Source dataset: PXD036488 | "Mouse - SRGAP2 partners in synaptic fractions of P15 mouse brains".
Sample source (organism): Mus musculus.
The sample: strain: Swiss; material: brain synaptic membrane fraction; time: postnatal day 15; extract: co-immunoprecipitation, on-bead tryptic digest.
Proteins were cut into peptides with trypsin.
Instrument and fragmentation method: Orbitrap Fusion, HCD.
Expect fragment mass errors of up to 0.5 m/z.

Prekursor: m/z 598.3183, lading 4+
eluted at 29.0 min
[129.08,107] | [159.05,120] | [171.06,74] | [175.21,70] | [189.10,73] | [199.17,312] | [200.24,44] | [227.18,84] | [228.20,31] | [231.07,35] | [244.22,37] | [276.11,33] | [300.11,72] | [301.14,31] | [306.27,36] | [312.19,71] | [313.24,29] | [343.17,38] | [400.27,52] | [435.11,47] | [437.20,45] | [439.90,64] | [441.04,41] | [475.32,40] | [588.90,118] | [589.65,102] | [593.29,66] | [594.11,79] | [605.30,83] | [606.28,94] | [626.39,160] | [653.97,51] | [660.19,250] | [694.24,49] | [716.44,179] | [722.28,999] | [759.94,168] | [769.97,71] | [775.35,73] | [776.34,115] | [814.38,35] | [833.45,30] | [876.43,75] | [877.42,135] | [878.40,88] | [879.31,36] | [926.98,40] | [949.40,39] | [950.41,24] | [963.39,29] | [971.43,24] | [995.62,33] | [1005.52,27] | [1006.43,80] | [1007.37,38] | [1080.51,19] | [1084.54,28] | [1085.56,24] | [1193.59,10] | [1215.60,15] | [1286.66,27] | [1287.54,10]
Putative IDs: {"LIWTSNRNVILMAHDGKEHR": 0.99}
Modifications: none; Theoretical neutral mass: 2389.2437 Da; Matched intensity: 53%; Backbone bonds with an ion: 11 of 19; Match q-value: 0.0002; From protein: WD repeat-containing protein 7 (Wdr7, Q920I9); Location: 1467-1486; Stretches of unproven order: T4-V9, H14-D15, G16-E18
Peak labels: 175.21 = y1; 312.19 = y2; 626.39 = y5; 439.90 = y7++; 949.40 = y8; 475.32 = y8++; 1080.51 = y9; 1193.59 = y10; 653.97 = y11++; 660.19 = y17+++; 722.28 = y18+++; 759.94 = y19+++; 227.18 = b2; 1084.54 = b9; 199.17 = a2; 716.44 = y18-H2O+++ or y18-NH3+++; 159.05 = imm W; 950.41 = y8 isotope; 1085.56 = b9 isotope